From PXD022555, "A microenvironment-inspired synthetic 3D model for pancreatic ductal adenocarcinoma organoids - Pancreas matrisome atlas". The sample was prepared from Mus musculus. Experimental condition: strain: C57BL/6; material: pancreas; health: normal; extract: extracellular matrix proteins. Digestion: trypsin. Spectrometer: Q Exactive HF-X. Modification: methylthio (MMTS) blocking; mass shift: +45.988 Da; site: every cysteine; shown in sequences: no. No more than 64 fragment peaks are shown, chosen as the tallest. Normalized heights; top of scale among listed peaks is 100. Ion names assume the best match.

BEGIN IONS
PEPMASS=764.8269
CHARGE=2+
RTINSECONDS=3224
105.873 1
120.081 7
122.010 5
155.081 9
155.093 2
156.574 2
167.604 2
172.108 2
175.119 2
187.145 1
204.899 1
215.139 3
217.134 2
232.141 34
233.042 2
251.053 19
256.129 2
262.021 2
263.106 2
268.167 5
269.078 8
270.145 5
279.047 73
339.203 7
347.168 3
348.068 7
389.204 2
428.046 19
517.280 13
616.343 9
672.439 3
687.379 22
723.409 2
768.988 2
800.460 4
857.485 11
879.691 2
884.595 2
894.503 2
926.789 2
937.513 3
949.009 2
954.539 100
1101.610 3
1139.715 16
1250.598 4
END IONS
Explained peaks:
* 175.12 = y1
* 232.14 = y2
* 347.17 = y3
* 616.34 = y6
* 687.38 = y7
* 800.46 = y8
* 857.49 = y9
* 954.54 = y10
* 1101.61 = y11
* 1250.60 = y12
* 279.05 = b2
* 428.05 = b3
* 937.51 = y10-NH3
* 122.01 = a1
* 251.05 = a2
* 155.08 = internal PG
* 268.17 = internal PGL
* 339.20 = internal PGLA
* 120.08 = imm. F
Best hit: CECFPGLAVGLDGR (confidence 99%)
Mods: only the fixed ones
Molecular formula: C63H101N17O19S4
Precursor error: +3.3 ppm
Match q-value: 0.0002
Protein match: Fibrillin-1 (Fbn1, Q61554)
Location: 639-652